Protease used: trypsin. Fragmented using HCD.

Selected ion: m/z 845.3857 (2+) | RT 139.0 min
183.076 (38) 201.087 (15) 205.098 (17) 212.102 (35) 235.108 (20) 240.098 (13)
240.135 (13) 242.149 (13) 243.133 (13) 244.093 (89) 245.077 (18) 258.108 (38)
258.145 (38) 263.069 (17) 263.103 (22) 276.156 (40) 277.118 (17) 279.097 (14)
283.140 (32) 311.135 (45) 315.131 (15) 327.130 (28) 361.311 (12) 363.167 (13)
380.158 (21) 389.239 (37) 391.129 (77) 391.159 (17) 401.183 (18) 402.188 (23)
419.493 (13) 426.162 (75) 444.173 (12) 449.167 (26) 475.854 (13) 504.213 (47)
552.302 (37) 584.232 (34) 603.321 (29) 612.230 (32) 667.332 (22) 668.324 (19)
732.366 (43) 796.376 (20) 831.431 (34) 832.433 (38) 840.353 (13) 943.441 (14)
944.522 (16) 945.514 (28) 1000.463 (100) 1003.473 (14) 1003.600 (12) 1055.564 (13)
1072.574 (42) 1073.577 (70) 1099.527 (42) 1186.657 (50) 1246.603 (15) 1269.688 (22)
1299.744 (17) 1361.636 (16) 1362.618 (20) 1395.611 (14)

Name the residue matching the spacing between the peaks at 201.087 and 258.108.
The observed gap, 57.021, agrees with the residue mass of glycine (G), 57.021.

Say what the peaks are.
y2 = 276.156 | y3 = 389.239 | y4 = 552.302 | y5 = 667.332 | y6 = 796.376 | y7 = 943.441 | y8 = 1000.463 | y9 = 1099.527 | y10 = 1246.603 | y11 = 1361.636 | b2 = 201.087 | b3 = 258.108 | b5 = 444.173 | y2-H2O = 258.145 | b2-H2O = 183.076 | b3-H2O = 240.098 | b4-H2O = 311.135 | b5-H2O = 426.162 | int(GAD) = 244.093 | int(AGAD) = 315.131 | int(GADF) = 391.159 | int(GFED) = 449.167

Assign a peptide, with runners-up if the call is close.
1. EAGADFVGFEDYIEK	very high, 99%

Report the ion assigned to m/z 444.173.
That's b5 at m/z 444.173, in other words the first 5 residues (EAGAD), charge 1+.